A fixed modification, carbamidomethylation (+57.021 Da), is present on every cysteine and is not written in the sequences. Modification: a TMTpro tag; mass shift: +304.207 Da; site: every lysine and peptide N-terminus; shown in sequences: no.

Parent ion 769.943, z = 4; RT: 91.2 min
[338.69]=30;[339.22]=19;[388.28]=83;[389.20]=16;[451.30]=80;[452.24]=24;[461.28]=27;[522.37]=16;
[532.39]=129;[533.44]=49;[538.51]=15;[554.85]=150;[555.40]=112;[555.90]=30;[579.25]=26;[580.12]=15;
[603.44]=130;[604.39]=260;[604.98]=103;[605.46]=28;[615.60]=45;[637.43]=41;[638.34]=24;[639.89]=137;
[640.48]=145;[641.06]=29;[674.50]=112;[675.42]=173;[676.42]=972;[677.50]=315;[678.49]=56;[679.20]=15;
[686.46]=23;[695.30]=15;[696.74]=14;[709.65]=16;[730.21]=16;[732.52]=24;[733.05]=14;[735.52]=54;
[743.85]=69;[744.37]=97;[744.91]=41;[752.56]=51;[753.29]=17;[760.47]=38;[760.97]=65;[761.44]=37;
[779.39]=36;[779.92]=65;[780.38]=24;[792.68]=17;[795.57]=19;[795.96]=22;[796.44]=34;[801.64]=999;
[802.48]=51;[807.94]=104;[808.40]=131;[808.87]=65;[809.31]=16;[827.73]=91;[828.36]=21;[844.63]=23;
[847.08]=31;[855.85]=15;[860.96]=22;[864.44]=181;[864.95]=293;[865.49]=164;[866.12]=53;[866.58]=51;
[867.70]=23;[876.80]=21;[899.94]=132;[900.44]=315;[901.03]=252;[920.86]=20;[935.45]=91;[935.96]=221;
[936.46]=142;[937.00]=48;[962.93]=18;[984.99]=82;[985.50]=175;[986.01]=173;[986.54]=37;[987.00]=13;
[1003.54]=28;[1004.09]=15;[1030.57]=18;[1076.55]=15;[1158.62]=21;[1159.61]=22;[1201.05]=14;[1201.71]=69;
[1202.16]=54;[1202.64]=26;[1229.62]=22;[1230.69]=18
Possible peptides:
1) IYDAVYEAQEAGIAAVKPGAK | near certain
Molecular formula: C122[13C]21H229N27[15N]6O40 | Bond coverage: 12 of 20 | Taxon: Streptomyces formicae | Residues whose order the peaks leave open: I1-E7, Q9-E10, G19-A20
Peak annotations: y1 = 451.30; y1 isotope = 452.24; y5++ = 554.85; y3 = 579.25; y6++ = 604.39; y7++ = 639.89; y8++ = 675.42; y4 = 676.42; y4 isotope = 677.50; b10++ = 744.37; y10++ = 760.47; b11++ = 779.39; b12++ = 808.40; b13++ = 864.44; b14++ = 900.44; b15++ = 935.96; b16++ = 985.50; b7 = 1158.62; b8 = 1229.62; b8 isotope = 1230.69

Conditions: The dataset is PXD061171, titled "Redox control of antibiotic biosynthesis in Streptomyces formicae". Sample origin: Streptomyces formicae. Recorded for this sample: material: whole-cell biomass; medium: SFM agar; time: 5 days growth. Proteolysis: trypsin. Which instrument and fragmentation? Orbitrap Eclipse and CID. Fragment masses are of low resolution, good to about 0.5 m/z.